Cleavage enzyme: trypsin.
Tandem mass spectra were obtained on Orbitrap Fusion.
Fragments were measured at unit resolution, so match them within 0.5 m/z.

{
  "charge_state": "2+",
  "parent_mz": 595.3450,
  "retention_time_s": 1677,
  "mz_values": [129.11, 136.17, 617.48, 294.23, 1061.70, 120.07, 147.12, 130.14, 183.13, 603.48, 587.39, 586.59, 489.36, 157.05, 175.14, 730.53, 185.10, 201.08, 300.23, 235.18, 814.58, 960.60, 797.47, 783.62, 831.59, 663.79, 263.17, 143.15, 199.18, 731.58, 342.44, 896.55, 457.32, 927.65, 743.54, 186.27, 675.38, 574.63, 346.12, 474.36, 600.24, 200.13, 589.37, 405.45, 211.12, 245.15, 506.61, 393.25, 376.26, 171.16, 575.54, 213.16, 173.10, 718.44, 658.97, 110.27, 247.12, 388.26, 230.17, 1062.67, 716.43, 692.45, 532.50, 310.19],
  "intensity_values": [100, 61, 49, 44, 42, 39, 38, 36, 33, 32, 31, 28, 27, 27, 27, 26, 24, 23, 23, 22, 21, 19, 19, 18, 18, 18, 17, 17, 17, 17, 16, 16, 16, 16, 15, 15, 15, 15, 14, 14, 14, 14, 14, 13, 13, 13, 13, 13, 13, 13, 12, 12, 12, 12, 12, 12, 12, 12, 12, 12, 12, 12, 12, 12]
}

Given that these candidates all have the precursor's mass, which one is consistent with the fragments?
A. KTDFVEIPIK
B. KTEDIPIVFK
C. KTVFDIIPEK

Choice B, KTEDIPIVFK. Compare the matched b and y ions: 5 for A, 15 for B and 6 for C.

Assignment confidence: confident, 99%
What each peak is: 120.07 [imm(F)], 129.11 [y1-H2O], 147.12 [y1], 213.16 [b2-NH3], 230.17 [b2], 294.23 [y2], 376.26 [y3-NH3], 393.25 [y3], 457.32 [b4-NH3], 474.36 [b4], 489.36 [y4-NH3], 586.59 [precursor-H2O^2], 587.39 [b5], 603.48 [y5], 716.43 [y6], 797.47 [b7], 814.58 [y7-NH3], 831.59 [y7], 896.55 [b8], 960.60 [y8], 1061.70 [y9], 1062.67 [y9 iso1]